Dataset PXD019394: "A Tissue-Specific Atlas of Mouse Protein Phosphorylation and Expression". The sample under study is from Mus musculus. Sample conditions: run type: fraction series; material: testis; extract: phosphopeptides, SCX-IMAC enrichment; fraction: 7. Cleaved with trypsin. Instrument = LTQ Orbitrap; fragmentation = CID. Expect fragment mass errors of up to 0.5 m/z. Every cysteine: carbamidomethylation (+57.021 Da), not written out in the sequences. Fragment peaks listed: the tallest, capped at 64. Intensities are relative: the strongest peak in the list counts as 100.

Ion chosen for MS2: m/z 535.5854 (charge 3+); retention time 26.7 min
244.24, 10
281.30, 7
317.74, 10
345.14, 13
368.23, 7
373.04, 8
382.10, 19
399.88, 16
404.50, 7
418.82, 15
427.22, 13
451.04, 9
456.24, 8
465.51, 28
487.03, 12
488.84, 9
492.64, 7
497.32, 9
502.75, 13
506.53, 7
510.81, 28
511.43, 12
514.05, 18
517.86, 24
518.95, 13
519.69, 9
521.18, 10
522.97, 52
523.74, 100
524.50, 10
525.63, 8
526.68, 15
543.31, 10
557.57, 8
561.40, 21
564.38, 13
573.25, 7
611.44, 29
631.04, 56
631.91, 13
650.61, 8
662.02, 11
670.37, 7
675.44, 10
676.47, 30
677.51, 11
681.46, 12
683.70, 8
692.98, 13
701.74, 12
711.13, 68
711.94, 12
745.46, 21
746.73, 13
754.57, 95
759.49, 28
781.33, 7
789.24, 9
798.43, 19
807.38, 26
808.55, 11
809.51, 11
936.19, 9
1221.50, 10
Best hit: PSAKPSTEMDTDTPK, probability 99%
Mods: none | Molecular formula: C66H109N17O27S | Calculated mass: 1603.7400 Da | Mass error: -3.5 ppm | Share of listed intensity explained: 51% | Protein match: Histone-lysine N-methyltransferase SETD2 (Setd2, E9Q5F9) | Residues: 1834-1848 | Measured neutral mass: 1603.734 Da | Order not fixed by the main ion series: P5-S6, T7-E8, P14-K15
Assigned peaks: y2 244.24, y5^2+ 281.30, y3 345.14, b8^2+ 399.88, y7^2+ 404.50, b9-18^2+ 456.24, b9^2+ 465.51, y9^2+ 519.69, b10^2+ 522.97, y5-18 543.31, y5 561.40, b11-18^2+ 564.38, b11^2+ 573.25, y11^2+ 611.44, b12^2+ 631.04, y12^2+ 675.44, y6 676.47, y6 13C 677.51, b13^2+ 681.46, y13^2+ 711.13, y14^2+ 754.57, b8-17 781.33, b8 798.43, y7 807.38, y7 13C 808.55, y11 1221.50